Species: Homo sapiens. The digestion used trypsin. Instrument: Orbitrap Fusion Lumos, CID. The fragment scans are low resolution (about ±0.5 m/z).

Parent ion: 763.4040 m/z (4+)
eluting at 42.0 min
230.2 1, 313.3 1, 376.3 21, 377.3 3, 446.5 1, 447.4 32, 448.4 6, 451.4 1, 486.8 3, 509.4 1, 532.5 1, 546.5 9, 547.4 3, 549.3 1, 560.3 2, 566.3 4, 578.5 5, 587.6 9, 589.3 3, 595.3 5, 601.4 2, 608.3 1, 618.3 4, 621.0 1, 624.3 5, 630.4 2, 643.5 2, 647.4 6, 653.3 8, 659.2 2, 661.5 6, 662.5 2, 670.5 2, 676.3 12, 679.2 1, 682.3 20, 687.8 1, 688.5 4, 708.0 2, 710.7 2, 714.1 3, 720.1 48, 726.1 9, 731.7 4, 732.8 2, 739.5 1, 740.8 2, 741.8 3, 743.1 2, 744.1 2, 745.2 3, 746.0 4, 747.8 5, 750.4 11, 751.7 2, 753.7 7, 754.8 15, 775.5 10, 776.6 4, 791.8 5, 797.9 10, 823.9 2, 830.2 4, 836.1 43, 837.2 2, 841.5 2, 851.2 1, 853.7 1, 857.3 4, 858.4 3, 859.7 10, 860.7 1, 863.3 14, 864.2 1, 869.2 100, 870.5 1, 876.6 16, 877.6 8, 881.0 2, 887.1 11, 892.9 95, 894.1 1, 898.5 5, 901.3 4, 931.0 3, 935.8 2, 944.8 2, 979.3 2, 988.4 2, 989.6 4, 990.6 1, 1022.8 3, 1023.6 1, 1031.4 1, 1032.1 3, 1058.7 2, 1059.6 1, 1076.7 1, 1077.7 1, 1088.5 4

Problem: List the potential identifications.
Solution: (tmt)-GVHIHQAGGSPPASSTSSSSLTNDVAK(tmt)
Assignment confidence: confident

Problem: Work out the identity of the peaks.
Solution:
376.3: y(1)
447.4: y(2)
546.5: y(3)
661.5: y(4)
775.5: y(5)
876.6: y(6)
989.6: y(7)
587.6: b(10)++
720.1: b(13)++
726.1: b(21)+++
836.1: b(24)+++
869.2: b(25)+++
892.9: b(26)+++
377.3: y(1) iso1
448.4: y(2) iso1
547.4: y(3) iso1
662.5: y(4) iso1
776.6: y(5) iso1
877.6: y(6) iso1
990.6: y(7) iso1